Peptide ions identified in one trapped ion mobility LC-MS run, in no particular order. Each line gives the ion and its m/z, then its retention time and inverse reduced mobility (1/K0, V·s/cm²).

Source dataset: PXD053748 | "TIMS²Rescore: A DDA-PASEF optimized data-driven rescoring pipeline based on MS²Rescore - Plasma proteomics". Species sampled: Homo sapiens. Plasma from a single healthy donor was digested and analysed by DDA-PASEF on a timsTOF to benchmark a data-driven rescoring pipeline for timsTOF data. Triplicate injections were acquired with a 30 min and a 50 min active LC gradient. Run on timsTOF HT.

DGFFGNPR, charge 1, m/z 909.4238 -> 1/K0 1.270, RT 21.1 min
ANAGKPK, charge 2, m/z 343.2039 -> 1/K0 0.708, RT 0.6 min
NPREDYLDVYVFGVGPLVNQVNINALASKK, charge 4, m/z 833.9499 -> 1/K0 1.052, RT 32.2 min
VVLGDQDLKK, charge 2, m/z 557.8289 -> 1/K0 0.893, RT 15.2 min
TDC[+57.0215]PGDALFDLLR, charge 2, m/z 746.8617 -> 1/K0 0.997, RT 32.8 min
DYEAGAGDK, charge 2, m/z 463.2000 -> 1/K0 0.778, RT 7.9 min
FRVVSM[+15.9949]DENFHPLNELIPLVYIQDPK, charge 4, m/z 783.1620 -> 1/K0 1.014, RT 32.1 min
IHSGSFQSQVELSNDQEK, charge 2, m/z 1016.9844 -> 1/K0 1.178, RT 17.6 min
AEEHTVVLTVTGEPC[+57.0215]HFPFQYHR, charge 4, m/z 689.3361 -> 1/K0 0.914, RT 25.9 min
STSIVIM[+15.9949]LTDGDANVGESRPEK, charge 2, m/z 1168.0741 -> 1/K0 1.263, RT 25.5 min
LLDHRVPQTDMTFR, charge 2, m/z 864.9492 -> 1/K0 1.101, RT 20.5 min
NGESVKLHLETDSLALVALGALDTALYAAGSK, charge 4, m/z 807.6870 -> 1/K0 0.915, RT 33.7 min
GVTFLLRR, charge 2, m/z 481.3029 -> 1/K0 0.823, RT 21.9 min
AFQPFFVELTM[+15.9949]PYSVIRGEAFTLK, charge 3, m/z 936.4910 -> 1/K0 1.023, RT 33.1 min
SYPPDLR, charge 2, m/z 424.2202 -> 1/K0 0.779, RT 16.3 min
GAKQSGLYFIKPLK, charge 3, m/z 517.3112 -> 1/K0 0.830, RT 22.7 min
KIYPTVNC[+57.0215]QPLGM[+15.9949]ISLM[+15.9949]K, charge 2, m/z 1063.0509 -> 1/K0 1.201, RT 25.6 min
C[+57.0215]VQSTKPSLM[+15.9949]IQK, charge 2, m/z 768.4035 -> 1/K0 1.026, RT 15.7 min
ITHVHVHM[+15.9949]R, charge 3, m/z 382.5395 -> 1/K0 0.702, RT 7.0 min
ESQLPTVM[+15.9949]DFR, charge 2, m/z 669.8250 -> 1/K0 0.953, RT 24.0 min
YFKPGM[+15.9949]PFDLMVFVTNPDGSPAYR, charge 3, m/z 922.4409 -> 1/K0 0.978, RT 32.4 min
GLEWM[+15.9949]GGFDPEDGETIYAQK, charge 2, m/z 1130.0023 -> 1/K0 1.186, RT 29.0 min
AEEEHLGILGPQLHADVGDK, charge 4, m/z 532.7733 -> 1/K0 0.829, RT 23.8 min
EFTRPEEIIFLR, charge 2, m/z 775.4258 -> 1/K0 1.029, RT 29.1 min
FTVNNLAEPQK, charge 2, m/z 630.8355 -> 1/K0 0.912, RT 21.0 min
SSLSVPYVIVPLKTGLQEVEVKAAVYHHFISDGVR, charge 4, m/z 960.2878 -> 1/K0 1.138, RT 31.9 min
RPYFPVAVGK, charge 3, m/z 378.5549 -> 1/K0 0.698, RT 21.3 min
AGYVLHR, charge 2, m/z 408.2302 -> 1/K0 0.757, RT 12.0 min
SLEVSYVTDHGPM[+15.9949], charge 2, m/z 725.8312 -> 1/K0 0.967, RT 22.0 min
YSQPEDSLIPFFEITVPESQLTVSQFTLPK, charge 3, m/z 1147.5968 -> 1/K0 1.109, RT 33.7 min
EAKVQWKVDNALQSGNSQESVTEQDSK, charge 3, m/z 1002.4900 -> 1/K0 1.008, RT 20.0 min
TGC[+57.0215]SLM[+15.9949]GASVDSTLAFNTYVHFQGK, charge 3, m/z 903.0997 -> 1/K0 1.106, RT 29.5 min
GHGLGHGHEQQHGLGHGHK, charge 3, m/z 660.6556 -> 1/K0 0.890, RT 3.6 min
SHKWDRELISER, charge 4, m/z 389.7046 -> 1/K0 0.713, RT 14.7 min
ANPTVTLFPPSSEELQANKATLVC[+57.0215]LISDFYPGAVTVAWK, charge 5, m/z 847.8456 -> 1/K0 1.011, RT 31.1 min
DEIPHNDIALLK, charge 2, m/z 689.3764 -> 1/K0 0.967, RT 24.3 min
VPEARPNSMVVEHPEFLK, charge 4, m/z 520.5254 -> 1/K0 0.867, RT 22.6 min
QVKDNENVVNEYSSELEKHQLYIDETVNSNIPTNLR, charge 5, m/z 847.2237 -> 1/K0 0.993, RT 29.5 min
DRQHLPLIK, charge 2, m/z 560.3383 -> 1/K0 0.895, RT 17.3 min
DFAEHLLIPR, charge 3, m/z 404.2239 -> 1/K0 0.750, RT 27.0 min
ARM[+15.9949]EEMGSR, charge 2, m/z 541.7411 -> 1/K0 0.821, RT 6.4 min
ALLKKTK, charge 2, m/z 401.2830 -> 1/K0 0.774, RT 6.3 min
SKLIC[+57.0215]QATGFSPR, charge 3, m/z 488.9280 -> 1/K0 0.774, RT 19.0 min